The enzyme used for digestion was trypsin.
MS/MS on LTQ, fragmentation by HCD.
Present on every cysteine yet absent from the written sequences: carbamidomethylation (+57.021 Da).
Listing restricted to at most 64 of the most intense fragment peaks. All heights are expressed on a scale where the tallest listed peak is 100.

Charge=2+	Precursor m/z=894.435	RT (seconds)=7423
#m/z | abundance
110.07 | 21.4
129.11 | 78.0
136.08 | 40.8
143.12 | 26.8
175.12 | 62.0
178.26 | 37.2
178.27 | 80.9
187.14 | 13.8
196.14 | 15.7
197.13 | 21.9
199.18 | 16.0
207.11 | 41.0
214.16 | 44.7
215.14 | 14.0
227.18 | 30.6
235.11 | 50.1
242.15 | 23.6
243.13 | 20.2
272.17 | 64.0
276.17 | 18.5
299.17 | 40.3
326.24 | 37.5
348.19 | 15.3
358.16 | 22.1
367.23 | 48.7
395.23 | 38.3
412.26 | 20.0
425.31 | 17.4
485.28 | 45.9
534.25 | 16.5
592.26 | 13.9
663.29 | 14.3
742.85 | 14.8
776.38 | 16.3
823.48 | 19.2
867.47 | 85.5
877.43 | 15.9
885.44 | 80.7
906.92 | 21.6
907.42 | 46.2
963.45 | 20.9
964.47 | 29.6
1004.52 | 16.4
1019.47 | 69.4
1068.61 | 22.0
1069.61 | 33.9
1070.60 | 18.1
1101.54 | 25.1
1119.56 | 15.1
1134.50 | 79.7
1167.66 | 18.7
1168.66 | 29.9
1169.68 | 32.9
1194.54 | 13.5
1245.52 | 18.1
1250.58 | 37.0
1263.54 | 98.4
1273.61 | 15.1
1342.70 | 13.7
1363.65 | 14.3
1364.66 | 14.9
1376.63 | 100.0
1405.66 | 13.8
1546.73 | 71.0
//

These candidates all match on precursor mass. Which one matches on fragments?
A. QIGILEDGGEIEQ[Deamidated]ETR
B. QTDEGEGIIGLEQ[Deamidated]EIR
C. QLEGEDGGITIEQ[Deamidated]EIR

A
b and y ions matched in the spectrum: 13 for A, 1 for B and 3 for C.

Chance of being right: 95%
Peak labels: [(175.12, "y1"), (214.16, "a2"), (242.15, "b2"), (276.17, "y2"), (299.17, "b3"), (358.16, "int. LED"), (395.23, "b4-NH3"), (412.26, "b4"), (534.25, "y4"), (663.29, "y5"), (776.38, "y6"), (885.44, "precursor-H2O^2"), (1019.47, "y9"), (1134.50, "y10"), (1245.52, "y11-H2O"), (1263.54, "y11"), (1376.63, "y12"), (1546.73, "y14")]